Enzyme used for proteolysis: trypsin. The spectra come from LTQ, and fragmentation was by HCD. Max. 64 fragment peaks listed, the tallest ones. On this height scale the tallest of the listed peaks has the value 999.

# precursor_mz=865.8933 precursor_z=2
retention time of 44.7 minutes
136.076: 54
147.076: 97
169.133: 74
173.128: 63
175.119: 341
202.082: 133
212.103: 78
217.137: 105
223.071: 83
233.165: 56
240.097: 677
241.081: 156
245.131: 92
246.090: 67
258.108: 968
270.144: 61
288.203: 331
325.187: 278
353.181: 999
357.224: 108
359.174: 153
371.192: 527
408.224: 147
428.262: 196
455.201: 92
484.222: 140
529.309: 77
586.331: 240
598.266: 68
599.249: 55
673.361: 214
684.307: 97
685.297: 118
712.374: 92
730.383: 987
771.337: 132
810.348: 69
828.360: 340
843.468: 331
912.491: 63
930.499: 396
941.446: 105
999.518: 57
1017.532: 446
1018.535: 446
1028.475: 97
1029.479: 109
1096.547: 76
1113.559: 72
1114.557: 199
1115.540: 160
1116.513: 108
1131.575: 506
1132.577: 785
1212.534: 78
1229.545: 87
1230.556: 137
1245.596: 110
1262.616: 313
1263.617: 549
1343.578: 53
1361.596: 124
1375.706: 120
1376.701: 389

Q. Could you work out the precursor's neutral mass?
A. 1729.772 Da, where the mass equals 2 times (m/z − 1.00728).

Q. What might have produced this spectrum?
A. EQLMNSSLGSGTAS[Phospho]LR 99%

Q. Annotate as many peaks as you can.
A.
175.119	y_1
202.082	internal-NS
217.137	internal-LM-CO
240.097	b_2-H2O
241.081	b_2-NH3
245.131	internal-LM
246.090	internal-MN
258.108	b_2
288.203	y_2
353.181	b_3-H2O
357.224	y_3-H3PO4
359.174	internal-LMN
371.192	b_3
428.262	y_4-H3PO4
455.201	y_3
484.222	b_4-H2O
529.309	y_5-H3PO4
586.331	y_6-H3PO4
598.266	b_5-H2O
599.249	b_5-NH3
673.361	y_7-H3PO4
684.307	y_6
685.297	b_6-H2O
730.383	y_8-H3PO4
771.337	y_7
810.348	y_8-H2O
828.360	y_8
843.468	y_9-H3PO4
930.499	y_10-H3PO4
941.446	y_9
1017.532	y_11-H3PO4
1018.535	y_11-H3PO4 iso1
1028.475	y_10
1029.479	y_10 iso1
1131.575	y_12-H3PO4
1212.534	y_12-NH3
1229.545	y_12
1262.616	y_13-H3PO4
1375.706	y_14-H3PO4